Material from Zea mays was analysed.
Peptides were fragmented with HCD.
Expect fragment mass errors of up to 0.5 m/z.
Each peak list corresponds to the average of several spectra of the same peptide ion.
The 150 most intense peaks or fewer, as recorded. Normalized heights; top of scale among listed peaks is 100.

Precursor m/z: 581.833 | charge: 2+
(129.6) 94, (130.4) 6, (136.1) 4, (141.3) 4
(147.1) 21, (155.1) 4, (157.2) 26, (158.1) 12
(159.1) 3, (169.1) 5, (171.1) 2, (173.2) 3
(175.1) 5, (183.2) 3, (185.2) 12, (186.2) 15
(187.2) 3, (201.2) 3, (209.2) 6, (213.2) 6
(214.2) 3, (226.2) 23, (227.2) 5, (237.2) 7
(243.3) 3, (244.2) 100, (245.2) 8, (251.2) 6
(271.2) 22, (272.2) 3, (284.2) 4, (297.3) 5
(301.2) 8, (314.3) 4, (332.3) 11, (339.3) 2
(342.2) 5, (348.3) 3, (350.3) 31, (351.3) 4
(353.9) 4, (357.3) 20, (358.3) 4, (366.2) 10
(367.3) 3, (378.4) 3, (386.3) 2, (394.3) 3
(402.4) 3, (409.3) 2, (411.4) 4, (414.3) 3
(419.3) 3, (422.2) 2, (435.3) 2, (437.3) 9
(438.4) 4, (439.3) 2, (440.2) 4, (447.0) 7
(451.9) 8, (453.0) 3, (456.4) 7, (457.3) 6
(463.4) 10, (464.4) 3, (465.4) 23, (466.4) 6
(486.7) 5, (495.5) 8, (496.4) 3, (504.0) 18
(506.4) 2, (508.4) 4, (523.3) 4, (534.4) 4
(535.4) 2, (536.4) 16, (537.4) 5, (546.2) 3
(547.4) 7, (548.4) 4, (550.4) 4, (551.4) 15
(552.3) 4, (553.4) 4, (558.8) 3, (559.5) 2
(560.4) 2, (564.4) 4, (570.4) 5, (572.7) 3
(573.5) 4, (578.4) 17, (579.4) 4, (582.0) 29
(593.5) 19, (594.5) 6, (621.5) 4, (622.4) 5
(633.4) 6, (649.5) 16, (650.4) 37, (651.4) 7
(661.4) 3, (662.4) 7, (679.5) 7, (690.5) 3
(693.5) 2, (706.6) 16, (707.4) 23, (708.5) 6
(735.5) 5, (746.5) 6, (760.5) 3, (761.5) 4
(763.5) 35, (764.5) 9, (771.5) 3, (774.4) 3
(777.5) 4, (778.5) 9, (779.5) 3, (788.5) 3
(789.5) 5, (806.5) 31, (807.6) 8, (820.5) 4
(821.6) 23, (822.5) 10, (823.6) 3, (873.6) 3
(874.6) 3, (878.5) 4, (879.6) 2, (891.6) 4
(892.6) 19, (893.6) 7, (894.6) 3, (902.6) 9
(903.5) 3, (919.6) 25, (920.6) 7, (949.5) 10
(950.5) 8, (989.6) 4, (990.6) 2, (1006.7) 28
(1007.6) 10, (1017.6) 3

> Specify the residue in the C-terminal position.
Residue: lysine (K).

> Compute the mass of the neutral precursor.
It is 1161.651 Da, since (m/z − 1.00728) × 2 gives that value.

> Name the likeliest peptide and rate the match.
1. GVNADIHVIPK (high)

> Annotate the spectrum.
- 147.1: y1
- 157.2: b2
- 226.2: y2-H2O
- 243.3: a3
- 244.2: y2
- 271.2: b3
- 339.3: y3-H2O
- 342.2: b4
- 357.3: y3
- 358.3: y3+i
- 440.2: b5-NH3
- 456.4: y4
- 504.0: y9²⁺
- 570.4: b6
- 593.5: y5
- 594.5: y5+i
- 706.6: y6
- 707.4: b7
- 708.5: b7+i
- 778.5: a8
- 788.5: b8-H2O
- 789.5: b8-NH3
- 806.5: b8
- 807.6: b8+i
- 821.6: y7
- 822.5: y7+i
- 874.6: y8-H2O
- 892.6: y8
- 893.6: y8+i
- 902.6: b9-NH3
- 903.5: b9-NH3+i
- 919.6: b9
- 920.6: b9+i
- 989.6: y9-NH3
- 990.6: y9-NH3+i
- 1006.7: y9
- 1007.6: y9+i

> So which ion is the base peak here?
For m/z 244.2, the assignment is y2: the last 2 residues (PK), charge 1+.

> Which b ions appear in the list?
b2, b3, b4, b6, b7, b8 and b9.